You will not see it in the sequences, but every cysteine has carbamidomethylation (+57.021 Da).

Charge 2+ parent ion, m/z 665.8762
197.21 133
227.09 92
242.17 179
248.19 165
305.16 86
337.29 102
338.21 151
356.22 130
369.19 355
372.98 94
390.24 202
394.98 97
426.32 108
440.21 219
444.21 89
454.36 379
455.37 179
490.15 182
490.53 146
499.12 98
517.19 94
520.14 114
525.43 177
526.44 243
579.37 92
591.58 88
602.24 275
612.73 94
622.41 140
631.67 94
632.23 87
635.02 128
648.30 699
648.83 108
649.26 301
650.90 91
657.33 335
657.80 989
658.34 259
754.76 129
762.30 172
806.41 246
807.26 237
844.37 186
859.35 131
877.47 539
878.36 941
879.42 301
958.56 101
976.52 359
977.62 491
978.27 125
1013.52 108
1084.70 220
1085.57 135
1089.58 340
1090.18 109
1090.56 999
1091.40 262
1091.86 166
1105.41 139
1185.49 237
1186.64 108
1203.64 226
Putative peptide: KILVANNGMAATK, probability 0.99
Modifications: none
Chemical formula: C57H103N17O17S
Monoisotopic mass: 1329.7439 Da
Precursor mass error: -4.5 ppm
Intensity explained: 30%
Cleavages seen: 6 of 12
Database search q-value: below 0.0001
Protein's organism: Prymnesium parvum
Neutral mass: 1329.738 Da
Order not fixed by the main ion series: K1-I2, N6-M9, T12-K13
Fragment assignments:
197.21 133 unknown
227.09 92 unknown
242.17 179 b2
248.19 165 y2
305.16 86 unknown
337.29 102 b3-18
338.21 151 b3-17
356.22 130 unknown
369.19 355 unknown
372.98 94 unknown
390.24 202 y4
394.98 97 unknown
426.32 108 a4
440.21 219 unknown
444.21 89 unknown
454.36 379 b4
455.37 179 unknown
490.15 182 unknown
490.53 146 unknown
499.12 98 unknown
517.19 94 unknown
520.14 114 unknown
525.43 177 b5
526.44 243 unknown
579.37 92 unknown
591.58 88 unknown
602.24 275 unknown
612.73 94 unknown
622.41 140 b6-17
631.67 94 unknown
632.23 87 unknown
635.02 128 unknown
648.30 699 unknown
648.83 108 unknown
649.26 301 unknown
650.90 91 unknown
657.33 335 p-18^2
657.80 989 p-17^2
658.34 259 unknown
754.76 129 unknown
762.30 172 unknown
806.41 246 y8
807.26 237 unknown
844.37 186 unknown
859.35 131 unknown
877.47 539 y9
878.36 941 unknown
879.42 301 unknown
958.56 101 unknown
976.52 359 y10
977.62 491 unknown
978.27 125 unknown
1013.52 108 unknown
1084.70 220 unknown
1085.57 135 unknown
1089.58 340 y11
1090.18 109 unknown
1090.56 999 unknown
1091.40 262 unknown
1091.86 166 unknown
1105.41 139 unknown
1185.49 237 unknown
1186.64 108 unknown
1203.64 226 unknown

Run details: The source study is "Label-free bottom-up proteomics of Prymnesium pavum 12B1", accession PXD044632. Organism(s): Prymnesium parvum. Recorded for this sample: strain: 12B1; material: lyophilized cell pellet; extract: tryptic peptides (urea/SDS lysate). Digestion was done with trypsin. Precursors were fragmented using CID; instrument: Orbitrap Fusion. Fragment masses are of low resolution, good to about 0.5 m/z.